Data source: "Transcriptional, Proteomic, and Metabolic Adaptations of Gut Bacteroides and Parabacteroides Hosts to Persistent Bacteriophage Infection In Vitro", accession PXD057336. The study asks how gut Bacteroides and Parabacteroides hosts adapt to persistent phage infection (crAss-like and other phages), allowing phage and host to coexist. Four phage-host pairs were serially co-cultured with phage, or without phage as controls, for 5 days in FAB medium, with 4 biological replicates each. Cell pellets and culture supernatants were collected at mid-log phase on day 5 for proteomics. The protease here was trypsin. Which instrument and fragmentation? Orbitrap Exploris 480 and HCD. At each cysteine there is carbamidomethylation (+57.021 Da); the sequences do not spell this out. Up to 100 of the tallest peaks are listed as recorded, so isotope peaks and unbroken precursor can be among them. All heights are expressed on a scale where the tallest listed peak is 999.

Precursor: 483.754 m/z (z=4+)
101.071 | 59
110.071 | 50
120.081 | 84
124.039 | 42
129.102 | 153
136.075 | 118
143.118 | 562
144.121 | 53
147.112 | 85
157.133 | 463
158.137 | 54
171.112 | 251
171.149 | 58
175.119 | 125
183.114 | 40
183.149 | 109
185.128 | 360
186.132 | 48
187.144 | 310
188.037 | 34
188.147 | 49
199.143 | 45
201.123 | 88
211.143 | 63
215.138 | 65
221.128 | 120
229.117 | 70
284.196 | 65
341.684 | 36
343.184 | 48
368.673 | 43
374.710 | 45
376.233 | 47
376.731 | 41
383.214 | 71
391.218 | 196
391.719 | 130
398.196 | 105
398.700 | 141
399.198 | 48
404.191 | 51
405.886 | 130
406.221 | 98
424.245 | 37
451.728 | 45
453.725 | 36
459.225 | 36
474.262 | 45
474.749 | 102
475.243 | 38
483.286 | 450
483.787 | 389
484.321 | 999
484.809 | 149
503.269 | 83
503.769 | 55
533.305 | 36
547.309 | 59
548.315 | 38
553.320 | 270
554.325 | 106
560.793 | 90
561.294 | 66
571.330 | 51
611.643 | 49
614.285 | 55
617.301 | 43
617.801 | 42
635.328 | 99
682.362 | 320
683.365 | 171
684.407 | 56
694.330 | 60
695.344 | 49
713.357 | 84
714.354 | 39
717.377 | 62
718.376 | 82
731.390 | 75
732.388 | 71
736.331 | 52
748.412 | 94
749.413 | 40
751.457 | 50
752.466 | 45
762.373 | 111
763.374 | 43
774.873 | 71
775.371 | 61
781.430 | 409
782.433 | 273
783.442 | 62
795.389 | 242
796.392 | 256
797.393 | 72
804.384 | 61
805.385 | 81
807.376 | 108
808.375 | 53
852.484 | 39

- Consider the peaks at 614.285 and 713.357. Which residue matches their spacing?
  The gap comes to 99.072. The residue that fits is valine (V), residue mass 99.068.

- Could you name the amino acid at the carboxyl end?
  R, that is, arginine.

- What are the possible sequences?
  VNDREVVDGTVIAM[Oxidation]NKR - 99%

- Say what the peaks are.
  175.119 is y1, 374.710 is y6 2+, 398.196 is b7-NH3 2+, 424.245 is y7 2+, 503.269 is y9 2+, 503.769 is y9 2+ 13C, 560.793 is y10 2+, 561.294 is y10 2+ 13C, 571.330 is y5-CH4SO, 611.643 is y16 3+, 614.285 is b5, 635.328 is y5, 695.344 is b6-H2O, 713.357 is b6, 714.354 is b6 13C, 731.390 is y6-NH3, 732.388 is y6-NH3 13C, 748.412 is y6, 749.413 is y6 13C, 795.389 is b7-NH3

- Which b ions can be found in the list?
  b5 and b6.